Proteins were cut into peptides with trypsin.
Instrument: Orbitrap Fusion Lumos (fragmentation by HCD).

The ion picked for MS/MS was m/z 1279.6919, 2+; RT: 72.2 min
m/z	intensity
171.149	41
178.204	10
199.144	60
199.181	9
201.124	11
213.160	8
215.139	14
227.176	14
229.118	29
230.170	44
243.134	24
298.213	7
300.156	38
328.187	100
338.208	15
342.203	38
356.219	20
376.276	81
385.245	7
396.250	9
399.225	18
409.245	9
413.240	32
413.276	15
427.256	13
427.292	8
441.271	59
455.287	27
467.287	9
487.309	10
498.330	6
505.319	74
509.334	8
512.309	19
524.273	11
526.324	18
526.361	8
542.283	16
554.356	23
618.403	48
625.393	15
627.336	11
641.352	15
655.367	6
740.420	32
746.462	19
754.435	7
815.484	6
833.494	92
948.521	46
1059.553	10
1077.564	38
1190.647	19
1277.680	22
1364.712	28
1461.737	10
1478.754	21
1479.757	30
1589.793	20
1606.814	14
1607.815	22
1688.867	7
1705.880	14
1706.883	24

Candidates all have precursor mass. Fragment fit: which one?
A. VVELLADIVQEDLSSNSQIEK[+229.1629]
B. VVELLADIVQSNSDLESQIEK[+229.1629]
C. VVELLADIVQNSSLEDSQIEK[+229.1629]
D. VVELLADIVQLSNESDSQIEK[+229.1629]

Which one? C, VVELLADIVQNSSLEDSQIEK[+229.1629]. Totals of matched b and y ions: 15 for A, 17 for B, 20 for C and 16 for D.

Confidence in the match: near certain
Labelled peaks: 171.149 a2, 199.144 b2, 199.181 internal-LL-CO, 201.124 internal-SL, 213.160 internal-IV, 215.139 internal-EL-CO, 227.176 internal-LL, 229.118 internal-VE, 230.170 tag ion, 243.134 internal-EL, 298.213 internal-LLA, 300.156 internal-LAD, 328.187 b3, 338.208 internal-ELL-H2O, 342.203 internal-VEL, 356.219 internal-ELL, 376.276 y1, 399.225 internal-ADIV, 413.240 internal-LLAD, 413.276 a4, 427.256 internal-ELLA, 441.271 b4, 455.287 internal-VELL, 487.309 y2-H2O, 505.319 y2, 526.361 a5, 554.356 b5, 618.403 y3, 625.393 b6, 740.420 b7, 746.462 y4, 815.484 y5-H2O, 833.494 y5, 948.521 y6, 1059.553 y17^2, 1077.564 y7, 1190.647 y8, 1277.680 y9, 1364.712 y10, 1461.737 y11-NH3, 1478.754 y11, 1479.757 y11 isotope, 1589.793 y12-NH3, 1606.814 y12, 1607.815 y12 isotope, 1688.867 y13-NH3, 1705.880 y13, 1706.883 y13 isotope